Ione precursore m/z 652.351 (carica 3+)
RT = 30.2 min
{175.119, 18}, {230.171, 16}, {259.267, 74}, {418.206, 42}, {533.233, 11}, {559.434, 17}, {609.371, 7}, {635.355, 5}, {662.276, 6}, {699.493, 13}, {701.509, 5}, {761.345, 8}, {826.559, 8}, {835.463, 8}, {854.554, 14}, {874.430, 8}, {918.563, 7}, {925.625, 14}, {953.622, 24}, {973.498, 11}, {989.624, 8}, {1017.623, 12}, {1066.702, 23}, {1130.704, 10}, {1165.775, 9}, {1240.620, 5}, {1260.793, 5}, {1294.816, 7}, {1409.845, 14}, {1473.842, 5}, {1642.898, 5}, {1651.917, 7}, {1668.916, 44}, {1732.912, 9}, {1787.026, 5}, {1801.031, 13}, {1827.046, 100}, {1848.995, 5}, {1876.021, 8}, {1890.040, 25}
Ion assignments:
y1	175.119
intact tag	230.171
y3	418.206
y4	533.233
a1	559.434
y5	662.276
y6	761.345
y7	874.430
y8	973.498
b5-CH4SO	1017.623
b6-CH4SO	1130.704
b9-CH4SO	1473.842
Candidate sequences:
1) [TMT6plex]-K[TMT6plex]M[Oxidation]M[Oxidation]TVIVEDQDR: 99%
Modifications: a TMT 6/10/11-plex tag on the N-terminus, a TMT 6/10/11-plex tag on K1, oxidation on M2 and oxidation on M3; Formula: C76[13C]8H145N19[15N]2O27S2; Matched intensity: 26%; Cleavages seen: 7 of 11

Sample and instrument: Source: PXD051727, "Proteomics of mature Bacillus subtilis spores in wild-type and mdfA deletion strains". Sampled organism(s): Bacillus subtilis PY79. The study asks how metabolic differentiation during sporulation, which depends on the mdfA (yjbA) gene, affects the proteome of mature Bacillus subtilis spores. Wild-type and mdfA deletion spores were labelled with two TMT10plex tags (129C and 130N), combined, and split into eight high-pH reversed-phase fractions. Sample details: strain: PY79; material: mature spores; extract: high pH reversed-phase peptide fraction; fraction: 3. Digestion was done with trypsin. The mass spectrometer used for acquisition was Orbitrap Fusion.